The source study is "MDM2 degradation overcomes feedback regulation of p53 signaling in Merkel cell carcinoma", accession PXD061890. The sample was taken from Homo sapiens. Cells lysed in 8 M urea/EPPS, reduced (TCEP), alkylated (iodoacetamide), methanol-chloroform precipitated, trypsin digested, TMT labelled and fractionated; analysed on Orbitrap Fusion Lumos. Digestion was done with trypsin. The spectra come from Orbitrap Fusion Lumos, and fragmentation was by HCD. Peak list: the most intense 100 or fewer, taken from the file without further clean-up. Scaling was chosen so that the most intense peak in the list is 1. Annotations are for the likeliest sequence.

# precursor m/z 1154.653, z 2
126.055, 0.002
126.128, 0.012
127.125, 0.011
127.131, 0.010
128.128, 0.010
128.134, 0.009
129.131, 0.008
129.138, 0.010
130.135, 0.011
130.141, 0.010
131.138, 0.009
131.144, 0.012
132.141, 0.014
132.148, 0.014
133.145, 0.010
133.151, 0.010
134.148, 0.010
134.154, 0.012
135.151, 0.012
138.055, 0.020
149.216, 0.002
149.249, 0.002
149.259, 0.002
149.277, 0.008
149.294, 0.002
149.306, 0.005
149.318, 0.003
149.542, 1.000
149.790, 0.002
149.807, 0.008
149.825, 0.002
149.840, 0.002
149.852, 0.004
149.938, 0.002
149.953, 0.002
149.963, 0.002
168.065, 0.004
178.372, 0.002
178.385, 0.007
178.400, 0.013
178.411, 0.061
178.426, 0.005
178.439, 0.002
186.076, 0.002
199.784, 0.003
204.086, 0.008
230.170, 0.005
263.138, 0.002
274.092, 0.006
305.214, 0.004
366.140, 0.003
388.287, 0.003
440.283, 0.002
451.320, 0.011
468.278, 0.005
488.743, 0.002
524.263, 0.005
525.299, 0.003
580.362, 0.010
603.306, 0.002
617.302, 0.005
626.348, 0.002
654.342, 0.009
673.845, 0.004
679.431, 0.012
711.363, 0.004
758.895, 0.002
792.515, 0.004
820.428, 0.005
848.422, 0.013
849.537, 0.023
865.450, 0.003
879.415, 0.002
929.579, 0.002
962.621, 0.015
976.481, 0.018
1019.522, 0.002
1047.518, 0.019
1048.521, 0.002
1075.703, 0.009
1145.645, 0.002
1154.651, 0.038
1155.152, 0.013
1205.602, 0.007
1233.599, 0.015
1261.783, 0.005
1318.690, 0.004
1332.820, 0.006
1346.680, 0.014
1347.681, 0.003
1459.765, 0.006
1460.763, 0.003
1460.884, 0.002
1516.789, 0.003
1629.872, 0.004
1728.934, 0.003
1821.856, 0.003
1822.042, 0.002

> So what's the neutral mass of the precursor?
Result 2307.291 Da; calc: (m/z − 1.00728) × 2.

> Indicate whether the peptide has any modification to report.
Modified: yes (a TMTpro tag on the N-terminus and a TMTpro tag on K15).

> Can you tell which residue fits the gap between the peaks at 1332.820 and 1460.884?
gap=128.064; residue=glutamine (Q); residue mass=128.059

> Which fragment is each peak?
reporter ion 126.13 | reporter ion 127.13 | reporter ion 127.13 | reporter ion 128.13 | reporter ion 128.13 | reporter ion 129.13 | reporter ion 129.14 | reporter ion 130.14 | reporter ion 130.14 | reporter ion 131.14 | reporter ion 131.14 | reporter ion 132.14 | reporter ion 132.15 | reporter ion 133.15 | reporter ion 133.15 | reporter ion 134.15 | reporter ion 134.15 | reporter ion 135.15 | intact tag 305.21 | a1 440.28 | y1 451.32 | b1 468.28 | b7^2 524.26 | b2 525.30 | y2 580.36 | b8^2 617.30 | a3 626.35 | b3 654.34 | b9^2 673.85 | y3 679.43 | b4 711.36 | b11^2 758.90 | y4 792.52 | a5 820.43 | b5 848.42 | y5 849.54 | y6 962.62 | b6 976.48 | a7 1019.52 | b7 1047.52 | b7 iso1 1048.52 | y7 1075.70 | parent-H2O^2 1145.65 | parent^2 1154.65 | parent^2 iso1 1155.15 | a8 1205.60 | b8 1233.60 | y8 1261.78 | a9 1318.69 | y9 1332.82 | b9 1346.68 | b9 iso1 1347.68 | b10 1459.77 | b10 iso1 1460.76 | y10 1460.88 | b11 1516.79 | b12 1629.87 | b13 1728.93

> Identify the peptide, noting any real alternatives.
(+304.21)-YGEGHQAWIIGIVEK(+304.21) [fairly confident]